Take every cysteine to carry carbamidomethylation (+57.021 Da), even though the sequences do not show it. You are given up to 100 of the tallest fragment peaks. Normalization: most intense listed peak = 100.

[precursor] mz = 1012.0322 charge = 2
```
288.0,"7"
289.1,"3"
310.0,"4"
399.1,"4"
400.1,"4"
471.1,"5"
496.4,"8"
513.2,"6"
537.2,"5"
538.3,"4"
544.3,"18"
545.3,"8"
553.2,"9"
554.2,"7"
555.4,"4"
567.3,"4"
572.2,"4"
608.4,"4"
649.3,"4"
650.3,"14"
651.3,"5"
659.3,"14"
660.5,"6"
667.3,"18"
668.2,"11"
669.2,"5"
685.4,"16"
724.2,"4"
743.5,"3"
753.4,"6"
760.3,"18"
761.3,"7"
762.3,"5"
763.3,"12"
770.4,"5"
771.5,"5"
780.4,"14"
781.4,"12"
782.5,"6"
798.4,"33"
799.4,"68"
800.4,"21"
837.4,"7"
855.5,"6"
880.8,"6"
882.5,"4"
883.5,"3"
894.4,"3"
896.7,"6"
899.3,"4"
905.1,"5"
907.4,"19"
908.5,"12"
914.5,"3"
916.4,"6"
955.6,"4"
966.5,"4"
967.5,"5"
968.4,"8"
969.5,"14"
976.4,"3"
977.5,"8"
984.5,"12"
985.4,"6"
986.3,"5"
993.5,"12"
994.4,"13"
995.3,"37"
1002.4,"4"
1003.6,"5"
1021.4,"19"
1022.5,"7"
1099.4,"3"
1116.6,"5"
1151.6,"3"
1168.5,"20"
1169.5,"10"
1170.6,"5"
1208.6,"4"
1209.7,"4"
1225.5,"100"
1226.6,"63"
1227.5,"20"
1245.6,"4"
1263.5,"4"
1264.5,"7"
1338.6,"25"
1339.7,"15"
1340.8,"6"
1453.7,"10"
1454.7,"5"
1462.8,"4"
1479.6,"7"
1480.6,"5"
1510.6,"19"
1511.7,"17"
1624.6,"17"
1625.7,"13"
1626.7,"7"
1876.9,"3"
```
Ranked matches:
* ITIANGDIGFNFTDGNLIK - 0.99
Modifications: none | Elemental formula: C91H143N23O29 | Calculated monoisotopic mass: 2022.0422 Da | Precursor error: +3.8 ppm | Cleavages seen: 14 of 18 | Protein: Uncharacterized protein YaiL (yaiL, P51024) | Organism: Escherichia coli | Precursor neutral mass: 2022.050 Da | Residues the ladder does not order: I3-A4, G15-I18
Peak labels:
m/z 544.3: y5
m/z 659.3: y6
m/z 760.3: y7
m/z 907.4: y8
m/z 1021.4: y9
m/z 1168.5: y10
m/z 1225.5: y11
m/z 1338.6: y12
m/z 1453.7: y13
m/z 1510.6: y14
m/z 1624.6: y15
m/z 905.1: y17^2
m/z 955.6: y18^2
m/z 399.1: b4
m/z 513.2: b5
m/z 685.4: b7
m/z 798.4: b8
m/z 855.5: b9
m/z 1002.4: b10
m/z 1116.6: b11
m/z 1263.5: b12
m/z 1479.6: b14
m/z 1876.9: b18
m/z 1151.6: y10-NH3
m/z 1208.6: y11-NH3
m/z 553.2: b6-NH3
m/z 667.3: b7-H2O
m/z 780.4: b8-H2O
m/z 837.4: b9-H2O
m/z 984.5: b10-H2O
m/z 1099.4: b11-NH3
m/z 1245.6: b12-H2O
m/z 770.4: a8
m/z 545.3: y5 iso1
m/z 660.5: y6 iso1
m/z 761.3: y7 iso1
m/z 908.5: y8 iso1
m/z 1022.5: y9 iso1
m/z 1169.5: y10 iso1
m/z 1209.7: y11-NH3 iso1
m/z 1226.6: y11 iso1
m/z 1339.7: y12 iso1
m/z 1454.7: y13 iso1
m/z 1480.6: b14 iso1
m/z 1511.7: y14 iso1
m/z 1625.7: y15 iso1

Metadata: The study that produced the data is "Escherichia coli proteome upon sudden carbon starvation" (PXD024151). Taxonomy: Escherichia coli. Conditions of this sample: material: cells. The protease here was trypsin. How were the spectra acquired? On LTQ Orbitrap Elite, using CID. MS2 resolution: low (0.5 m/z tolerance).